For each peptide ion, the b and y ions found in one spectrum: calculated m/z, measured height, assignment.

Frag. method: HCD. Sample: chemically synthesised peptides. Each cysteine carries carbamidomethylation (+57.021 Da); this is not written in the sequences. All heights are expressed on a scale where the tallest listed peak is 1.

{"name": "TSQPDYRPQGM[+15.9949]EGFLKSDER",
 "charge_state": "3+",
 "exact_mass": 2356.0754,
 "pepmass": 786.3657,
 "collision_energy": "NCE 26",
 "mzs": [175.119,189.087,304.162,317.146,476.248,506.221,529.225,634.315,747.400,755.354,848.390,914.936,972.449,1020.976,1027.468,1080.532,1085.005],
 "intensities": [0.01,0.03,0.33,0.05,0.03,0.02,0.03,0.03,0.01,0.05,0.01,0.19,0.03,1.00,0.35,0.01,0.02],
 "assignment": ["y1","b2","y2","b3","y8^2+","y4","b5","y5","y6","y13^2+","b7","y15^2+","y16^2+","y17^2+","b18^2+","y9","y18^2+"]}

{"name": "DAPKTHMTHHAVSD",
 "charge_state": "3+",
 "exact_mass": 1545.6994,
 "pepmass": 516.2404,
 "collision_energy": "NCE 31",
 "mzs": [134.045,187.071,221.077,320.145,325.666,391.182,449.198,510.240,513.267,528.241,568.251,578.769,614.288,632.299,650.326,663.822,665.300,680.825,707.338,766.348,882.414,897.388,1019.473,1135.495],
 "intensities": [0.35,0.31,1.00,0.06,0.09,0.03,0.04,0.36,0.04,0.07,0.03,0.43,0.95,0.11,0.30,0.43,0.08,0.76,0.06,0.12,0.03,0.05,0.07,0.03],
 "assignment": ["y1","b2","y2","y3","b6^2+","y4","y8^2+","b9^2+","b5","y5","y10^2+","b10^2+","b11^2+","y11^2+","b6","b12^2+","y6","y12^2+","b13^2+","y7","b8","y8","b9","y10"]}

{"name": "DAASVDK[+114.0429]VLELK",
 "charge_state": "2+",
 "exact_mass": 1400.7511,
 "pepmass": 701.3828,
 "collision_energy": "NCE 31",
 "mzs": [147.113,187.071,258.108,260.197,345.140,389.239,479.782,502.324,529.316,572.832,601.392,608.351,643.869,843.530,900.442,958.557,1013.526,1057.625,1142.569,1144.657,1215.694,1255.653],
 "intensities": [0.47,0.97,0.51,0.63,0.25,0.50,0.05,0.40,0.06,0.30,0.28,0.41,0.08,0.28,0.10,1.00,0.09,0.46,0.12,0.61,0.18,0.07],
 "assignment": ["y1","b2","b3","y2","b4","y3","y7^2+","y4","y8^2+","y9^2+","y5","y10^2+","y11^2+","y6","b8","y7","b9","y8","b10","y9","y10","b11"]}

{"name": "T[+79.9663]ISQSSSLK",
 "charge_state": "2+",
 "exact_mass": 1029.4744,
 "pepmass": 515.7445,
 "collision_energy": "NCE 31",
 "mzs": [147.113,260.197,295.105,347.229,368.695,425.237,434.261,521.293,649.352,736.384,849.468],
 "intensities": [0.60,0.13,0.05,0.09,0.02,0.04,0.15,0.61,0.16,1.00,0.13],
 "assignment": ["y1","y2","b2","y3","y7^2+","y8^2+","y4","y5","y6","y7","y8"]}